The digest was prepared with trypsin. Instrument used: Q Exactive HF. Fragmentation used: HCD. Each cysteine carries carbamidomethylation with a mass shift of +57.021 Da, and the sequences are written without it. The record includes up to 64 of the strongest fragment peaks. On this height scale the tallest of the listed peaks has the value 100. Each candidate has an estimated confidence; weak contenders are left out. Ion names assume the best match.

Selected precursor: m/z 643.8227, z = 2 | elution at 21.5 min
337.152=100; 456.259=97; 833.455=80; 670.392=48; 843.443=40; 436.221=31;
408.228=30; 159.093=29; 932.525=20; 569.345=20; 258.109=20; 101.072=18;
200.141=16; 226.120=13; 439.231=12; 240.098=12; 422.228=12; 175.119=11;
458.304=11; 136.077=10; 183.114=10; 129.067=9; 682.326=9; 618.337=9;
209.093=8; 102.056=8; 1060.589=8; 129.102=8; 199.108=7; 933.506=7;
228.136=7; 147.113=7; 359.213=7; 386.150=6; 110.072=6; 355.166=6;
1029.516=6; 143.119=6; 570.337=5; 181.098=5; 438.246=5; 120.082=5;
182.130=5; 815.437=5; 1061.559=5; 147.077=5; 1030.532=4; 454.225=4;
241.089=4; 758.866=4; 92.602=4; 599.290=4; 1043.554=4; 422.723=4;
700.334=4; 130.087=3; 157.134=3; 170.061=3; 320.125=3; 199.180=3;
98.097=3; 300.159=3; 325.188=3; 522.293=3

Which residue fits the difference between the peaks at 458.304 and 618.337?
The residue matching the gap of 160.033 is cysteine (C) with carbamidomethylation, residue mass 160.031.

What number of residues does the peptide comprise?
The peptide is 10 residues long.

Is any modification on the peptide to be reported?
No, nothing to report.

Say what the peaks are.
* 147.113 = y1
* 458.304 = y4
* 618.337 = y5
* 843.443 = y7
* 422.228 = y7^2+
* 1029.516 = y8
* 258.109 = b2
* 129.102 = y1-H2O
* 130.087 = y1-NH3
* 240.098 = b2-H2O
* 102.056 = a1
* 101.072 = imm. Q
* 159.093 = imm. W

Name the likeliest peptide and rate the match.
EQWPQCPTIK - 98%
Apparently also in the isolation window: EPQVYTLPPSR (2+, m/z 643.85): y1 175.119, b3 355.166, y4 456.259, y5 569.345, y6 670.392, y7 833.455, y8 932.525, y9 1060.589